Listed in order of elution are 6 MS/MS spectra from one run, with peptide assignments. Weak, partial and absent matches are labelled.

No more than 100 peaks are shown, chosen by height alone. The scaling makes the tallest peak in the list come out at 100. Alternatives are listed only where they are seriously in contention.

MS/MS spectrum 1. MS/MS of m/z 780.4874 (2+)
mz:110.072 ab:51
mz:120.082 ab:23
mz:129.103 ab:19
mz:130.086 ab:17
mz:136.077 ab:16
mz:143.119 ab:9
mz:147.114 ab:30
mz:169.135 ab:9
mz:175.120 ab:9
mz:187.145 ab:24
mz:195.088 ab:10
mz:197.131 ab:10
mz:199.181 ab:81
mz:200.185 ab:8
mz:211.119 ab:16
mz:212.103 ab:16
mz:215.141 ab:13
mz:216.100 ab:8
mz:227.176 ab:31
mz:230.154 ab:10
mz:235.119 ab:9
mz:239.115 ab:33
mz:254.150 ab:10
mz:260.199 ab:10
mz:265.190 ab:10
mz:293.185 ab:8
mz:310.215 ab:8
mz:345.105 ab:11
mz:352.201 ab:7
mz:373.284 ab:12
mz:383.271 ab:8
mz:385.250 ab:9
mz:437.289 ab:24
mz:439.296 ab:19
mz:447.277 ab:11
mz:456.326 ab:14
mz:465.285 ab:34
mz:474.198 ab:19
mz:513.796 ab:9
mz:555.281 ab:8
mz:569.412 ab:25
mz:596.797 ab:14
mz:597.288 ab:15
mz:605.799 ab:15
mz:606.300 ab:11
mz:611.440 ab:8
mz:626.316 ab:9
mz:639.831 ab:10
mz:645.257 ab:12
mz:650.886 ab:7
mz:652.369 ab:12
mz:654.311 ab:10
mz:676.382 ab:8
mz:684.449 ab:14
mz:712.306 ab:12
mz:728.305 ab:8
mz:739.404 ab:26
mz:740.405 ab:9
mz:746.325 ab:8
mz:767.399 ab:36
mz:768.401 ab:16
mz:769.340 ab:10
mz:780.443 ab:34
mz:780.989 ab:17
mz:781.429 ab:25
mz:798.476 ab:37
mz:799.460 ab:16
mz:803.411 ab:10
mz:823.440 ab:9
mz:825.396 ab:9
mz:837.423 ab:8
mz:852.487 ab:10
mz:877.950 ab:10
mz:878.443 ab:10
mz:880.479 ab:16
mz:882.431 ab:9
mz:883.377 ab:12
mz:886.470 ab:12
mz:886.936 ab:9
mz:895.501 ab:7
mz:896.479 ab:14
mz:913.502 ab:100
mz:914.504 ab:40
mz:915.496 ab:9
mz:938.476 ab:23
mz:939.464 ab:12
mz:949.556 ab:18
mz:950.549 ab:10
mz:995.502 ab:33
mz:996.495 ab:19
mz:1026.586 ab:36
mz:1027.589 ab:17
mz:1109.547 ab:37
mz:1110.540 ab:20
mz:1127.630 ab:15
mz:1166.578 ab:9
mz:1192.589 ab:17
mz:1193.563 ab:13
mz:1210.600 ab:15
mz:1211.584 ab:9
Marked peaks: nothing assigned
Leading candidate: not identified
Neutral mass: 1558.960 Da

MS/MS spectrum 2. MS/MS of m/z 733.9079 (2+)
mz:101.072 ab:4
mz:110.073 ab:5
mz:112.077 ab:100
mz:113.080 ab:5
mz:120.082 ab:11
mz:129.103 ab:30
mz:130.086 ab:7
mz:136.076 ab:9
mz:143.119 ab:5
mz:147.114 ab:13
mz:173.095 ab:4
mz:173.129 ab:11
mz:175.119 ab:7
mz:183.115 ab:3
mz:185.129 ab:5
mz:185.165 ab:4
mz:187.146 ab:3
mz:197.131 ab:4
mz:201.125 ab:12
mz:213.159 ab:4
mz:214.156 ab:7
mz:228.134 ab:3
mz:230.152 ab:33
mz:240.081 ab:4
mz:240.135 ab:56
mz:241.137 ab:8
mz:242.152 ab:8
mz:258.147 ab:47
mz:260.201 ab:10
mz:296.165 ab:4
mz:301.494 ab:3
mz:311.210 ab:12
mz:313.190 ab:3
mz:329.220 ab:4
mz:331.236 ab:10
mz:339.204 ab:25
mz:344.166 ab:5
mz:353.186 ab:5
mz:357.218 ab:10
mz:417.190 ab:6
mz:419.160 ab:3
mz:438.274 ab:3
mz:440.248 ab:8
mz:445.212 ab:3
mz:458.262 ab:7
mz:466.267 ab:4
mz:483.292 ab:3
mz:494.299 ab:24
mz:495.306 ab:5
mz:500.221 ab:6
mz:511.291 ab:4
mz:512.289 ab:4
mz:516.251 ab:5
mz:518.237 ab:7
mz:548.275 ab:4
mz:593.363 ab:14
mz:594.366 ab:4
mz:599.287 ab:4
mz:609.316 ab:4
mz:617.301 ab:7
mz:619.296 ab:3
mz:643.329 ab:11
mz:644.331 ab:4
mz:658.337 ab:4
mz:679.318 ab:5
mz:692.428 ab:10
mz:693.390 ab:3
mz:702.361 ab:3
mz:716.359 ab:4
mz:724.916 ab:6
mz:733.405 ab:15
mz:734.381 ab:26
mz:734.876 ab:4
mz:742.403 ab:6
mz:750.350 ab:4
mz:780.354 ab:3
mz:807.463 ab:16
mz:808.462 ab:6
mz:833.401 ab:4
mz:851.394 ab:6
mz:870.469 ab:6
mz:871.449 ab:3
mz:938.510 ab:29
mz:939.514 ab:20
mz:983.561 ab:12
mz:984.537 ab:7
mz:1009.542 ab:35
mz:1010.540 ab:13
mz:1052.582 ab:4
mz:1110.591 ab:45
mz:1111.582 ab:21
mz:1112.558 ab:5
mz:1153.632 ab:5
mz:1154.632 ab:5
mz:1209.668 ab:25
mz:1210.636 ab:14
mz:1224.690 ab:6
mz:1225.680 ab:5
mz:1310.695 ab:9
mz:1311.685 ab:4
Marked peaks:
y1 147.114
y2 260.201
y3 331.236
y4 494.299
y5 593.363
y6 692.428
y7 807.463
y8 938.510
y9 1009.542
y10 1110.591
y11 1209.668
y12 1310.695
b2 258.147
b3 357.218
b4 458.262
y1-NH3 130.086
b2-H2O 240.135
b3-H2O 339.204
b4-H2O 440.248
b5-H2O 511.291
a1 129.103
a2 230.152
a3 329.220
internal-TV-CO 173.129
internal-TV-H2O 183.115
internal-AL 185.129
internal-TV 201.125
internal-TAMD 419.160
internal-MDVV 445.212
Y immonium 136.076
b2-H2O isotope 241.137
y4 isotope 495.306
y5 isotope 594.366
y7 isotope 808.462
y8 isotope 939.514
y9 isotope 1010.540
Leading candidate: K(fo)TVTAMDVVYALK
Conf.: 0.90
Competing matches: none close
Modifications: formylation on K1 | Mass error: +11.0 ppm | Source protein: Histone H4 (H4C1, P62805) | Neutral mass: 1465.801 Da

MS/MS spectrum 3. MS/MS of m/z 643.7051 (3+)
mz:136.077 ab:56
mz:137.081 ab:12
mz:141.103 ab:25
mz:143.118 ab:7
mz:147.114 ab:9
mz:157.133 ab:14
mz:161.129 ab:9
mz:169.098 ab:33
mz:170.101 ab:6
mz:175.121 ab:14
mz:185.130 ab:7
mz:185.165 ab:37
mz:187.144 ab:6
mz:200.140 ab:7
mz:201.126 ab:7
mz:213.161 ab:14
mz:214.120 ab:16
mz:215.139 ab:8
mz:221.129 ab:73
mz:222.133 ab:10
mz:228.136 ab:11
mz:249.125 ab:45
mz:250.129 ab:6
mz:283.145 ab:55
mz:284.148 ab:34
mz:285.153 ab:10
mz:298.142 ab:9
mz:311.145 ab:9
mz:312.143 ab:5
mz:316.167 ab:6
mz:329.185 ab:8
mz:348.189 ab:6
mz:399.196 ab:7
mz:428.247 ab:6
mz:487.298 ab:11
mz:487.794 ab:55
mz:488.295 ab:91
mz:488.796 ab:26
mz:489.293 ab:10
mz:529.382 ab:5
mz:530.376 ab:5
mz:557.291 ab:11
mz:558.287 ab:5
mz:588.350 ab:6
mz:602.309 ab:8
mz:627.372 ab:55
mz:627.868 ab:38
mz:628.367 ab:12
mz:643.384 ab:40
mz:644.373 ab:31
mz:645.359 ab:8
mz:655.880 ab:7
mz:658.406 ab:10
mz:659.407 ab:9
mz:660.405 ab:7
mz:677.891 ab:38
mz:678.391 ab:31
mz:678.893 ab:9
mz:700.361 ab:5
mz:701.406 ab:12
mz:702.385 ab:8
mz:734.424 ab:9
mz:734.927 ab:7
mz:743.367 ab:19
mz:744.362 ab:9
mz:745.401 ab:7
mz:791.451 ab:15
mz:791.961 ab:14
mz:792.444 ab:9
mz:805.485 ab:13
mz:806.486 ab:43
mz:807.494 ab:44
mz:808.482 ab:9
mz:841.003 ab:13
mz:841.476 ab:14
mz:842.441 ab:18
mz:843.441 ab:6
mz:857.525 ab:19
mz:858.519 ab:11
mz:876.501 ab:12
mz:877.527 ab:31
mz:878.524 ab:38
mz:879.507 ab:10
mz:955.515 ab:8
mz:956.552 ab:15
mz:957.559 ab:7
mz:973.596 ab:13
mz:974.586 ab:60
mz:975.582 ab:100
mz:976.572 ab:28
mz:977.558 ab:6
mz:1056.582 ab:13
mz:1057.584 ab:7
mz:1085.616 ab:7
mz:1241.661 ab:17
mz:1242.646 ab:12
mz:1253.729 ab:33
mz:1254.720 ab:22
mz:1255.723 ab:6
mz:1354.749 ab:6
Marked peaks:
y1 175.121
y5 588.350
y8 857.525
y10 1085.616
y12 1253.729
y12 2+ 627.372
y13 1354.749
y13 2+ 677.891
y14 2+ 734.424
y15 2+ 791.451
y16 2+ 841.003
b2 249.125
b3 348.189
b5-NH3 558.287
a2 221.129
internal-PAE 298.142
internal-NIT 329.185
a2 isotope 222.133
b2 isotope 250.129
y12 2+ isotope 627.868
y12 2+ 2nd isotope 628.367
y13 2+ isotope 678.391
y13 2+ 2nd isotope 678.893
y14 2+ isotope 734.927
Leading candidate: TFVNITPAEVGVLVGK(me)DR
Conf.: 0.65
Competing matches: TFVNITPAEVGVLVGKD(me)R (0.20); none of these (0.15)
Positional isomers that this scan does not fully resolve.
Source protein: Profilin-1 (PFN1, P07737) | Neutral mass: 1928.093 Da

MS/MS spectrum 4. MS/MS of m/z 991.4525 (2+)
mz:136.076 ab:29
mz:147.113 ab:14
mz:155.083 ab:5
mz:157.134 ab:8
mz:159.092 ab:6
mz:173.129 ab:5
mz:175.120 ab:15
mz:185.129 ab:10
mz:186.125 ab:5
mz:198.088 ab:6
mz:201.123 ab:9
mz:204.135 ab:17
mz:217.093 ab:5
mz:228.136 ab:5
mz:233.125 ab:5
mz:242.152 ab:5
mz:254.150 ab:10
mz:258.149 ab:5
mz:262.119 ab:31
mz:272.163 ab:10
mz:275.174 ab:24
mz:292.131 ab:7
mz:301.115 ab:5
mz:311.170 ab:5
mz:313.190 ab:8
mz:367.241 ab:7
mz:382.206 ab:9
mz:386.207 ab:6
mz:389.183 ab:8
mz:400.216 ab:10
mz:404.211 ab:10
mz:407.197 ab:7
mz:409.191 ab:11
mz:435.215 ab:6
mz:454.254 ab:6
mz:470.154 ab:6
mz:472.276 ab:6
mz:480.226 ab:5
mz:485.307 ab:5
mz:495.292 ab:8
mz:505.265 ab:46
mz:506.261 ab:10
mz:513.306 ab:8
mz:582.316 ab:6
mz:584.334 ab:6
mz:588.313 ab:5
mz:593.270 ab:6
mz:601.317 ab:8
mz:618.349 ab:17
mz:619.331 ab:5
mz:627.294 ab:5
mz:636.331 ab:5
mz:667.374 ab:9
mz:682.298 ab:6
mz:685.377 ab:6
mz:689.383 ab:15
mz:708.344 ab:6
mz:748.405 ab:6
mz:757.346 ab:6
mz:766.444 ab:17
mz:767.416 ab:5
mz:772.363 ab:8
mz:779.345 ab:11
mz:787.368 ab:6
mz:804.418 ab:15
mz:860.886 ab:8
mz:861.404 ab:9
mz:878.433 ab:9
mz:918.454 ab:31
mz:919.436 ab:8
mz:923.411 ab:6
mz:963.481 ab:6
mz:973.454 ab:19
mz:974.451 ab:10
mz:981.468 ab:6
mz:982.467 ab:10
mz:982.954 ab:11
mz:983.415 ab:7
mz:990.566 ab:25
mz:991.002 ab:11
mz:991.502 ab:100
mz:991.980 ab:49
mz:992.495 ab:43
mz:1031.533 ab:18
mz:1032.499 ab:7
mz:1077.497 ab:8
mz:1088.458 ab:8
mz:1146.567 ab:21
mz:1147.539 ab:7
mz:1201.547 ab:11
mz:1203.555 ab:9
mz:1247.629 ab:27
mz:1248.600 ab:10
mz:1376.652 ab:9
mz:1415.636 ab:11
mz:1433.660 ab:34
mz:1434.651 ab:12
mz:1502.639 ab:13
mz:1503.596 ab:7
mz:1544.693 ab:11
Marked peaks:
y1 147.113
y3 407.197
y5 593.270
y6 779.345
y8 1088.458
y9 1201.547
y11 1415.636
y12 1502.639
y13 2+ 787.368
y14 2+ 860.886
b2 262.119
b3 409.191
b4 480.226
b6 682.298
b10 1203.555
y2-H2O 258.149
y3-H2O 389.183
W immonium 159.092
Leading candidate: FNFASDVLDH(cam)WADMEK
Conf.: 0.70
Competing matches: FNFASDVLD(cam)HWADMEK (0.05); none of these (0.25)
Positional isomers that this scan does not fully resolve.
Neutral mass: 1980.890 Da

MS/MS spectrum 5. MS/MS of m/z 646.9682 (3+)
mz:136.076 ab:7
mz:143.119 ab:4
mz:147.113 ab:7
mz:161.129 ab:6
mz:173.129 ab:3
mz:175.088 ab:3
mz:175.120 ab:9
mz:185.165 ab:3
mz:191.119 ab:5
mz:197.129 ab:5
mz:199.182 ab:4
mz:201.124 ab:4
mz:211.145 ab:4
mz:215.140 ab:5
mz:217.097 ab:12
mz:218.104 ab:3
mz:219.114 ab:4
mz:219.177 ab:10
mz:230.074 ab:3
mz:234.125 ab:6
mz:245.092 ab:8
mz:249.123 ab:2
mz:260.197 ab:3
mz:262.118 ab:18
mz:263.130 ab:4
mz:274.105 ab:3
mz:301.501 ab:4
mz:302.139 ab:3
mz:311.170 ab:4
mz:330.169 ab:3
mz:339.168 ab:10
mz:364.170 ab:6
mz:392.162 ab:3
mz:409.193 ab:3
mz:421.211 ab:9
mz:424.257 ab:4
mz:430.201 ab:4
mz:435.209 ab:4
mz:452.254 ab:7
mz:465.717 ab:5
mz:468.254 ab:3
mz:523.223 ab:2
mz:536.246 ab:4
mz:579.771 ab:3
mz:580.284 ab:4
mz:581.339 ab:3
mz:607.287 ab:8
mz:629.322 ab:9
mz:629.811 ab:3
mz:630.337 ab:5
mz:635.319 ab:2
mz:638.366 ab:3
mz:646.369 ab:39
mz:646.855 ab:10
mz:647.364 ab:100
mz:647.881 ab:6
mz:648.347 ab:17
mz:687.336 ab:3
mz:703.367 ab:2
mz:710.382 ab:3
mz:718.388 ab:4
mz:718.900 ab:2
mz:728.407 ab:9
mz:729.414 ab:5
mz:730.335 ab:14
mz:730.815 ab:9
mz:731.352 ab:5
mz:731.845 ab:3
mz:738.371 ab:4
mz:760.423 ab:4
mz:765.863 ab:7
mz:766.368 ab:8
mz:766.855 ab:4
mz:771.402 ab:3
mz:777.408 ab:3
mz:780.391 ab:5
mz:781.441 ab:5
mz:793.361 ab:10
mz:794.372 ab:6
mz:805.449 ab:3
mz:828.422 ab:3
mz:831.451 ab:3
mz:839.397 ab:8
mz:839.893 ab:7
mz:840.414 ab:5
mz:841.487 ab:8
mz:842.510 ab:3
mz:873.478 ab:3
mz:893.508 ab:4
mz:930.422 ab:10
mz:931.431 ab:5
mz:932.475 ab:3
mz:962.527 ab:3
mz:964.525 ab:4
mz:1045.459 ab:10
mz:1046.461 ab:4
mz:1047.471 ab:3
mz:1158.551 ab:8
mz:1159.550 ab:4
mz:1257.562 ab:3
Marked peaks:
y1 161.129
y3 421.211
y4 536.246
y5 607.287
y6 793.361
y7 930.422
y7 2+ 465.717
y8 1045.459
y8 2+ 523.223
y9 1158.551
y9 2+ 579.771
y12 2+ 730.335
y13 2+ 765.863
y14 2+ 839.397
b2 262.118
b3 409.193
y1-H2O 143.119
b2-NH3 245.092
b3-NH3 392.162
a2 234.125
internal-ASD 274.105
internal-SDV 302.139
y13 2+ isotope 766.368
y6 isotope 794.372
y14 2+ isotope 839.893
y7 isotope 931.431
y8 isotope 1046.461
y8 2nd isotope 1047.471
y9 isotope 1159.550
Leading candidate: FNFASDVLDHWADMEK(me)
Conf.: 0.55
Competing matches: FNFASDVLDHWADME(me)K (0.35); none of these (0.10)
Positional isomers that this scan does not fully resolve.
Neutral mass: 1937.883 Da

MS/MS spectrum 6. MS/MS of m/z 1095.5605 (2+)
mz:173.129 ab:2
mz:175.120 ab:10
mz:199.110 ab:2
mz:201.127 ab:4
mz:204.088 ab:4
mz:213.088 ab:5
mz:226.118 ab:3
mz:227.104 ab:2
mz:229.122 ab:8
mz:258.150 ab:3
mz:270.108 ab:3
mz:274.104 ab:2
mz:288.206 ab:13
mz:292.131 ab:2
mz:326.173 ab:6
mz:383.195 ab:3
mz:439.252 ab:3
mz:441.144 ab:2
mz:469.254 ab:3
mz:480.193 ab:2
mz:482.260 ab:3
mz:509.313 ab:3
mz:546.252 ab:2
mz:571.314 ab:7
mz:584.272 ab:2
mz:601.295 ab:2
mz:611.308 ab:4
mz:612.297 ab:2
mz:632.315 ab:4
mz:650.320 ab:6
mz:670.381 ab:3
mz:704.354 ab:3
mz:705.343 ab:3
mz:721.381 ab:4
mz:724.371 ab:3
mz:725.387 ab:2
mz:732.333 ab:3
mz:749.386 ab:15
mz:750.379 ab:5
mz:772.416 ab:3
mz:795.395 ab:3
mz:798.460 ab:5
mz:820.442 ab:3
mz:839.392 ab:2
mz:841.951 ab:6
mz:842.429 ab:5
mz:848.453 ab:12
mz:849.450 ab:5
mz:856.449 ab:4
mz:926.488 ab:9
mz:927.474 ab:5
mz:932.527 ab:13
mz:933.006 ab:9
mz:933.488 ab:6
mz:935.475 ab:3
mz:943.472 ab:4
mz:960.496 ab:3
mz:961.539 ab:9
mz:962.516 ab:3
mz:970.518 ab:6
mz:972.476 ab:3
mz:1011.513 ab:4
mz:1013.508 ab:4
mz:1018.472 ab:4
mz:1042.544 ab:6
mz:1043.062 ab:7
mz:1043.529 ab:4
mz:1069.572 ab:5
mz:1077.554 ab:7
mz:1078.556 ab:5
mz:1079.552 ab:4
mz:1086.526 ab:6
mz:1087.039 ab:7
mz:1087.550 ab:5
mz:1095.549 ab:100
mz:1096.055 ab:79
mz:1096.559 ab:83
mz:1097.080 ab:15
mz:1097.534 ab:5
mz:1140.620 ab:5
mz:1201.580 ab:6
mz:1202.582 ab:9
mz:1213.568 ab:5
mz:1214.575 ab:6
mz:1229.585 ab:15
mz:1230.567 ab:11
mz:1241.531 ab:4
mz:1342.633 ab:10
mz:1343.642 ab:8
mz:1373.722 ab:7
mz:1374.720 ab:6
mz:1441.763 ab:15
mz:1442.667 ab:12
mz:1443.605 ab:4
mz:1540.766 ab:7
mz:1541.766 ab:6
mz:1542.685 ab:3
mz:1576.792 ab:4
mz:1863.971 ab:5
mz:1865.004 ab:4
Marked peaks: nothing assigned
Leading candidate: no confident match
Neutral mass: 2189.106 Da

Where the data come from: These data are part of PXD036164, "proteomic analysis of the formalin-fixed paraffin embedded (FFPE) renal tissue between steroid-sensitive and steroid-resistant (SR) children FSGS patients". Sample origin: Homo sapiens. The sample: material: kidney biopsy, formalin-fixed paraffin-embedded; clinical group: focal segmental glomerulosclerosis (children). Enzyme used for proteolysis: trypsin. For these measurements the instrument was Q Exactive HF and fragmentation was done by HCD.